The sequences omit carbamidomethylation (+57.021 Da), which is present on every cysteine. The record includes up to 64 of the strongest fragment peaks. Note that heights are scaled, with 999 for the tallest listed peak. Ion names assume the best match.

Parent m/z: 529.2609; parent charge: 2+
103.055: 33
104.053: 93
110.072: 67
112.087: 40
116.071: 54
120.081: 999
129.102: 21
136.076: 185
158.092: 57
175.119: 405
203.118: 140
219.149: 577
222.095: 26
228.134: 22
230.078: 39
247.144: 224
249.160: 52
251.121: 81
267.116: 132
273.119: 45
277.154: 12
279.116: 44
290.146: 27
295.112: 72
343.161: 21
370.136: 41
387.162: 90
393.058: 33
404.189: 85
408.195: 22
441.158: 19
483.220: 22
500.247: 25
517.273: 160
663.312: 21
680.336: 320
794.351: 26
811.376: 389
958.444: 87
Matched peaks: 104.053: M immonium, 112.087: R-NH3 immonium, 120.081: F immonium, 136.076: Y immonium, 158.092: y1-NH3, 175.119: y1, 219.149: a2, 228.134: int. LN, 230.078: int. ND, 247.144: b2, 249.160: int. YL-CO, 251.121: int. FM-CO, 267.116: int. MY-CO, 273.119: y2-NH3, 277.154: int. YL, 279.116: int. FM, 290.146: y2, 295.112: int. MY, 343.161: int. LND, 387.162: y3-NH3, 404.189: y3, 408.195: int. MYL, 500.247: y4-NH3, 517.273: y4, 663.312: y5-NH3, 680.336: y5, 794.351: y6-NH3, 811.376: y6, 958.444: y7
Possible sequences:
- VFMYLNDR: 99%
Mods: none
Chemical formula: C48H72N12O13S
Theoretical neutral mass: 1056.5063 Da
Mass error: +0.9 ppm
Matched intensity: 91%
Neutral mass: 1056.507 Da

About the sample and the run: The sample analysed here came from Rattus norvegicus. Conditions of this sample: method: nanoLC-MS/MS, data-dependent acquisition, label-free. The protease used was trypsin.